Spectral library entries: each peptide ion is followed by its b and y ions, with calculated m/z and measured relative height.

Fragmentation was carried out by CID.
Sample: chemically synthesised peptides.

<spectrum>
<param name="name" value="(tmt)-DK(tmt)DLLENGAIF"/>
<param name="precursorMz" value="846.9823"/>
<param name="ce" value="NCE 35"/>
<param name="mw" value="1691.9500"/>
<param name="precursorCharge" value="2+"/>
<mass_to_charge>345.197 522.329 586.850 643.871 672.382 707.901 764.443 817.482 876.483 930.566 1043.650 1172.693 1348.767 1414.794</mass_to_charge>
<I>2.0 3.0 8.0 6.0 21.0 100.0 54.0 9.0 1.0 1.0 3.0 3.0 2.0 2.0</I>
<assignment>"b1" "b5^2" "b6^2" "b7^2" "b8^2" "b9^2" "b10^2" "b3" "y8" "b4" "b5" "b6" "y10" "b9"</assignment>
</spectrum>

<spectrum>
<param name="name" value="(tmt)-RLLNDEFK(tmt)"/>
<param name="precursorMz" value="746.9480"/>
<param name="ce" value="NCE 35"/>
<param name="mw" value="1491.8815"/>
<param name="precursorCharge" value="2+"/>
<mass_to_charge>376.276 386.271 421.258 499.355 523.344 612.439 652.387 726.482 767.414 841.509 881.457 970.552 994.541 1107.625 1117.620</mass_to_charge>
<I>14.0 8.0 1.0 2.0 29.0 4.0 89.0 25.0 6.0 100.0 4.0 13.0 5.0 13.0 5.0</I>
<assignment>"y1" "b1" "b5^2" "b2" "y2" "b3" "y3" "b4" "y4" "b5" "y5" "b6" "y6" "y7" "b7"</assignment>
</spectrum>

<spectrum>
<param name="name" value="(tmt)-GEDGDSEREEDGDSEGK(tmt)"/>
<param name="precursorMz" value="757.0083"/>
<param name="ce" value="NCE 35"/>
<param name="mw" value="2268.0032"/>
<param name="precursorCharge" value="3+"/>
<mass_to_charge>376.276 416.234 433.297 531.261 538.246 562.340 588.283 602.768 649.372 667.289 675.820 703.310 724.802 740.342 783.858 790.342 810.827 821.420 854.343 869.882 918.864 919.384 927.395 936.447 1065.490 1194.532 1448.598</mass_to_charge>
<I>1.0 3.1 12.4 28.9 5.2 3.1 1.0 3.1 44.3 10.3 13.4 34.0 100.0 2.1 40.2 1.0 57.7 44.3 2.1 33.0 14.4 15.5 3.1 5.2 1.0 2.1 1.0</I>
<assignment>"y1" "b2" "y2" "b3" "b8^2" "y3" "b4" "b9^2" "y4" "b10^2" "y10^2" "b5" "b11^2" "y11^2" "y12^2" "b6" "b13^2" "y6" "b14^2" "y14^2" "b15^2" "b7" "y15^2" "y7" "y8" "y9" "b11"</assignment>
</spectrum>

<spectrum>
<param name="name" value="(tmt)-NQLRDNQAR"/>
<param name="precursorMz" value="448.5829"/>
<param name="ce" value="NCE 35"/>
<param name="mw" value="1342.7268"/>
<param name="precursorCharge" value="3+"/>
<mass_to_charge>175.119 246.156 302.146 344.213 371.232 374.215 380.196 428.746 436.738 472.272 485.767 488.258 500.768 549.796 585.356 603.284</mass_to_charge>
<I>18.0 7.0 2.0 10.0 19.0 9.0 19.0 100.0 19.0 41.0 23.0 44.0 5.0 84.0 99.0 31.0</I>
<assignment>"y1" "y2" "y5^2" "b1" "b4^2" "y3" "y6^2" "b5^2" "y7^2" "b2" "b6^2" "y4" "y8^2" "b7^2" "b3" "y5"</assignment>
</spectrum>

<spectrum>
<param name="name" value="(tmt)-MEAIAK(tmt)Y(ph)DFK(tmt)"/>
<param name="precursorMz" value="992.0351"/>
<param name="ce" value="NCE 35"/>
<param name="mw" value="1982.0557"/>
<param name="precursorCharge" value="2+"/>
<mass_to_charge>361.211 376.276 490.253 523.344 551.838 561.290 619.833 638.371 655.352 673.353 674.374 711.894 730.867 745.412 747.412 804.401 811.933 881.401 1102.669 1238.659 1309.696 1345.699 1422.780 1460.726 1493.817 1607.794</mass_to_charge>
<I>3.0 8.0 11.0 34.0 1.0 15.0 2.0 4.0 5.0 4.0 17.0 2.0 11.0 9.0 10.0 100.0 3.0 8.0 8.0 5.0 15.0 2.0 3.0 30.0 5.0 4.0</I>
<assignment>"b1" "y1" "b2" "y2" "b6^2" "b3" "y5^2" "y3" "y6^2" "b7^2" "b4" "y7^2" "b8^2" "b5" "y8^2" "b9^2" "y9^2" "y4" "b6" "y5" "y6" "b7" "y7" "b8" "y8" "b9"</assignment>
</spectrum>

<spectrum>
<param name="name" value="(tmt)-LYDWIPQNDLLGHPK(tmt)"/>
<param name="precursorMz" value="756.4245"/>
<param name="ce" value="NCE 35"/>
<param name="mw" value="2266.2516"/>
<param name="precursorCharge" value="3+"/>
<mass_to_charge>305.697 334.208 343.254 376.276 390.750 447.292 473.328 504.806 506.318 561.827 610.387 621.345 667.409 674.383 730.925 780.493 807.424 823.964 893.577 897.972 920.508 946.499 963.010 1008.604 1122.647 1145.619 1347.758 1374.689 1487.773 1600.857 1657.879</mass_to_charge>
<I>4.0 3.0 3.0 8.0 4.0 7.0 100.0 2.0 3.0 3.0 7.0 27.0 30.0 41.0 3.0 11.0 15.0 9.0 5.0 34.0 79.0 1.0 5.0 2.0 2.0 2.0 5.0 6.0 3.0 5.0 8.0</I>
<assignment>"y3^2" "y4^2" "b1" "y1" "y5^2" "y6^2" "y2" "y7^2" "b2" "y8^2" "y3" "b3" "y4" "y10^2" "y11^2" "y5" "b4" "y12^2" "y6" "b13^2" "b5" "b14^2" "y14^2" "y7" "y8" "b7" "y10" "b9" "b10" "b11" "b12"</assignment>
</spectrum>

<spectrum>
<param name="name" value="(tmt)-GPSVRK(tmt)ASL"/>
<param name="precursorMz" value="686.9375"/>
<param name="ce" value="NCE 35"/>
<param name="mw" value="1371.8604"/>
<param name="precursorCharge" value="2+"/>
<mass_to_charge>287.192 363.727 384.244 402.269 451.803 471.276 495.319 542.356 543.845 570.345 577.874 621.390 647.429 726.446 803.530 902.598 989.630 1083.704 1086.683</mass_to_charge>
<I>12.0 1.0 2.0 2.0 6.0 16.0 2.0 39.0 27.0 16.0 54.0 100.0 56.0 17.0 11.0 5.0 5.0 2.0 27.0</I>
<assignment>"b1" "b5^2" "b2" "y5^2" "y6^2" "b3" "y7^2" "b6^2" "y8^2" "b4" "b7^2" "b8^2" "y4" "b5" "y5" "y6" "y7" "b6" "y8"</assignment>
</spectrum>

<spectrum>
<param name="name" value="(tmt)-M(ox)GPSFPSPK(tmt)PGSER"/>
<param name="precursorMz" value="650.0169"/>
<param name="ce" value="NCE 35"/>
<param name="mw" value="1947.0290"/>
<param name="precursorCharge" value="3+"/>
<mass_to_charge>500.293 592.335 702.391 786.423 887.466</mass_to_charge>
<I>100.0 100.0 100.0 50.0 100.0</I>
<assignment>"y7^2" "y9^2" "b9^2" "y13^2" "b13^2"</assignment>
</spectrum>

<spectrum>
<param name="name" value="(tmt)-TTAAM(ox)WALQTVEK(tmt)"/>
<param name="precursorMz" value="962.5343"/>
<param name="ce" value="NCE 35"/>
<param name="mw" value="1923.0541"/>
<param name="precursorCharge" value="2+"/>
<mass_to_charge>376.276 503.303 505.318 574.340 604.387 705.434 721.375 833.493 907.455 946.577 978.492 1017.614 1091.576 1203.693 1219.634 1320.682 1350.729 1421.766 1548.793 1593.851</mass_to_charge>
<I>75.0 50.0 75.0 75.0 50.0 100.0 50.0 75.0 50.0 100.0 50.0 100.0 50.0 100.0 50.0 25.0 25.0 25.0 50.0 25.0</I>
<assignment>"y1" "b3" "y2" "b4" "y3" "y4" "b5" "y5" "b6" "y6" "b7" "y7" "b8" "y8" "b9" "b10" "y9" "y10" "b12" "y12"</assignment>
</spectrum>

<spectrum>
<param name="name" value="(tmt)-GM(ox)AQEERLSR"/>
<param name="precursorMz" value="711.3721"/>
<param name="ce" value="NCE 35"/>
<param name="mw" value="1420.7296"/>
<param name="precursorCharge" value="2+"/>
<mass_to_charge>262.151 375.235 494.762 505.264 524.258 531.336 580.800 624.316 633.323 660.379 762.365 891.408 988.517 1247.625</mass_to_charge>
<I>3.9 11.8 2.0 2.0 5.9 25.5 9.8 15.7 100.0 39.2 23.5 19.6 3.9 7.8</I>
<assignment>"y2" "y3" "y8^2" "b3" "b7^2" "y4" "b8^2" "b9^2" "b4" "y5" "b5" "b6" "y8" "b9"</assignment>
</spectrum>

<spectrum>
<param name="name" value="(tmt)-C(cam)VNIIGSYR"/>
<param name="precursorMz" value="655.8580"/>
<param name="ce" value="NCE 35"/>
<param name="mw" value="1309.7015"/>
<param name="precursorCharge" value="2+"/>
<mass_to_charge>338.182 390.201 411.727 425.214 461.261 482.236 489.269 595.320 603.312 708.404 716.396 822.447 829.480 886.502 921.515 973.534 1136.597</mass_to_charge>
<I>4.0 47.0 2.0 4.0 12.0 28.0 32.0 32.0 61.0 16.0 100.0 53.0 76.0 33.0 62.0 32.0 15.0</I>
<assignment>"y2" "b1" "y7^2" "y3" "y8^2" "y4" "b2" "y5" "b3" "y6" "b4" "y7" "b5" "b6" "y8" "b7" "b8"</assignment>
</spectrum>

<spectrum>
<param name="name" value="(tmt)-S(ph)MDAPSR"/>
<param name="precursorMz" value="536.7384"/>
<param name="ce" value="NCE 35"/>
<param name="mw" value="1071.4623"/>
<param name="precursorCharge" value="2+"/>
<mass_to_charge>175.119 262.151 359.204 397.169 430.241 528.209 545.268 643.236 676.308 714.273 898.358</mass_to_charge>
<I>6.0 2.0 15.0 8.0 100.0 14.0 42.0 53.0 7.0 15.0 2.0</I>
<assignment>"y1" "y2" "y3" "b1" "y4" "b2" "y5" "b3" "y6" "b4" "b6"</assignment>
</spectrum>

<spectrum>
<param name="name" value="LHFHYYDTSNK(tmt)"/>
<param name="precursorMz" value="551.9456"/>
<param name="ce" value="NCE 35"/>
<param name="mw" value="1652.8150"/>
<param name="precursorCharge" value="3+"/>
<mass_to_charge>188.642 245.663 251.150 268.142 289.179 339.703 376.276 397.216 398.219 431.206 478.748 488.719 490.319 535.278 539.243 560.280 577.351 582.759 628.809 639.781 678.398 698.341 702.343 770.873 793.425 861.404 956.489 976.431 1077.479 1119.552 1164.511</mass_to_charge>
<I>2.3 5.7 20.7 2.3 9.2 6.9 79.3 3.4 5.7 33.3 11.5 78.2 100.0 33.3 44.8 23.0 54.0 39.1 4.6 24.1 21.8 17.2 41.4 4.6 19.5 12.6 4.6 14.9 5.7 1.1 1.1</I>
<assignment>"y1^2" "y2^2" "b2" "b4^2" "y3^2" "y4^2" "y1" "y5^2" "b3" "b6^2" "y6^2" "b7^2" "y2" "b4" "b8^2" "y7^2" "y3" "b9^2" "y8^2" "b10^2" "y4" "b5" "y9^2" "y10^2" "y5" "b6" "y6" "b7" "b8" "y7" "b9"</assignment>
</spectrum>